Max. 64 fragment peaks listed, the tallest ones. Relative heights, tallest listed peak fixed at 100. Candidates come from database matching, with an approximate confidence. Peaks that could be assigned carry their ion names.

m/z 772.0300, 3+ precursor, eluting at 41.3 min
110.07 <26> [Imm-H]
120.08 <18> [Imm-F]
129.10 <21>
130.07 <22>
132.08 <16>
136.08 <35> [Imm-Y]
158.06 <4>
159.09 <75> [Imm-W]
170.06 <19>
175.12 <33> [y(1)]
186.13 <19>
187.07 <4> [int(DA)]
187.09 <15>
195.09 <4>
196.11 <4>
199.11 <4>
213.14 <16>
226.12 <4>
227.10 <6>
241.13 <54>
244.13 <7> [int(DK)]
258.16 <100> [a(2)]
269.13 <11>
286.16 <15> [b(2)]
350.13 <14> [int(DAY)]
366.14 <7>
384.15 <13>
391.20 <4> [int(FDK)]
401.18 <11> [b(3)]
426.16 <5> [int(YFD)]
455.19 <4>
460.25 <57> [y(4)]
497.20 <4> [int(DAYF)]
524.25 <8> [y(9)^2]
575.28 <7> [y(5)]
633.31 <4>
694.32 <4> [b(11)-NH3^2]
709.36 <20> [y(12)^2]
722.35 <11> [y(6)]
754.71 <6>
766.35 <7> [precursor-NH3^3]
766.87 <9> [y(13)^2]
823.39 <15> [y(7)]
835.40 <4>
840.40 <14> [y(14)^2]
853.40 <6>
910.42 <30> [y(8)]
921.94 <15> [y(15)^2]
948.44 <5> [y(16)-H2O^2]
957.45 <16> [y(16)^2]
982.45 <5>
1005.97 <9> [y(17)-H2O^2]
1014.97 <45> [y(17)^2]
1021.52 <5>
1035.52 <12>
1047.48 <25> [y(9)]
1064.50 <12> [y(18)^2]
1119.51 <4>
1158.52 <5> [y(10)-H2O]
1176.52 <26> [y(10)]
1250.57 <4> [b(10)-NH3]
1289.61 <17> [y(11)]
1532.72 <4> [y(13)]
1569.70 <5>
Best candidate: WVDAYFDKIEHSTFDGLDR, very high, 99%
Modified residues: none
Formula: C106H148N26O33
Calculated monoisotopic mass: 2313.0702 Da
Explained intensity: 71%
From protein: Low-density lipoprotein receptor-related protein 2 (LRP2, P98164)
Position in protein: 886-904
Protein's organism: Homo sapiens

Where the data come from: The sample derives from Homo sapiens. Sample conditions: material: urine; clinical group: healthy; extract: protein fraction (ultrafiltration retentate, digested); fraction: fraction 7-9; method: LC-MS/MS, Q Exactive. Peptide fragmentation: HCD.